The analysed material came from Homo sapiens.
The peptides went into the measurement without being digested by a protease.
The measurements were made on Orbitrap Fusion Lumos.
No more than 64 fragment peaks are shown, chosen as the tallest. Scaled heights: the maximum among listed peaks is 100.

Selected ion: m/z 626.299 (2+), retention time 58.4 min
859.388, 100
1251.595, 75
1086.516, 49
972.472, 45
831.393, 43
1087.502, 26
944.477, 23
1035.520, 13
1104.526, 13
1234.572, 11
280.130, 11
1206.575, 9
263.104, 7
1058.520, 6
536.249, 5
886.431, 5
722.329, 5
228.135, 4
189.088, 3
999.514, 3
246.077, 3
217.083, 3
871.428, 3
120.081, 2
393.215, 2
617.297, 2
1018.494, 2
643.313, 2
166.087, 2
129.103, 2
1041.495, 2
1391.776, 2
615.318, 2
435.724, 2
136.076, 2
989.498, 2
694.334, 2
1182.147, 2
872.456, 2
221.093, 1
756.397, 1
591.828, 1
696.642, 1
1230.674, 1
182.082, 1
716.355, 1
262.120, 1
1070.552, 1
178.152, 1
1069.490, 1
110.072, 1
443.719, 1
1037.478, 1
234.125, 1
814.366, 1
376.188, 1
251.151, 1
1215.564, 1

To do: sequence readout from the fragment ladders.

A precursor at m/z 626.299 with charge 2+ means a neutral mass of 1250.583 Da.

y series, read from the C-terminus, starting from water plus a proton (19.018):
y1 166.087: +147.069 = F
y2 280.130: +114.043 = N
y3 393.215: +113.085 = L/I
y5 716.355: +323.140 = possibly H + W (order not shown)
y6 872.456: +156.101 = R
y7 1035.520: +163.064 = Y
Interval from the last y ion to the full peptide (MH+): 216.07 = possibly D + T, or E + S (order not shown)

b-ion series, N-terminus onward, starting at 1.007 (a proton):
b2 217.083: +216.076 = possibly C + L/I, or D + T, or E + S (order not shown)
b4 536.249: +319.166 = possibly R + Y (order not shown)
b5 722.329: +186.080 = W
b6 859.388: +137.059 = H
b7 972.472: +113.084 = L/I
b8 1086.516: +114.044 = N
The gap from the last b ion to the whole peptide (MH+, less water) is 147.06, which corresponds to F

What the steps support is <216.076>YRWHLNF; they leave the rest open. Read L as L or I.

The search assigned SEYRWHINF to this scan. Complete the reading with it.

SE weighs 216.075, for the gap of 216.076.
Whole peptide: calculated 1250.583 Da, measured 1250.583.

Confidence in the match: very high
Explained peaks: 110.072: Imm-H | 120.081: Imm-F | 136.076: Imm-Y | 166.087: y1 | 189.088: a2 | 217.083: b2 | 228.135: int. IN | 251.151: int. HI | 262.120: y2-H2O | 263.104: y2-NH3 | 280.130: y2 | 376.188: y3-NH3 | 393.215: y3 | 536.249: b4 | 617.297: parent-H2O++ | 643.313: int. YRWH | 694.334: a5 | 716.355: y5 | 722.329: b5 | 831.393: a6 | 859.388: b6 | 872.456: y6 | 944.477: a7 | 972.472: b7 | 1018.494: y7-NH3 | 1035.520: y7 | 1058.520: a8 | 1069.490: b8-NH3 | 1086.516: b8 | 1251.595: parent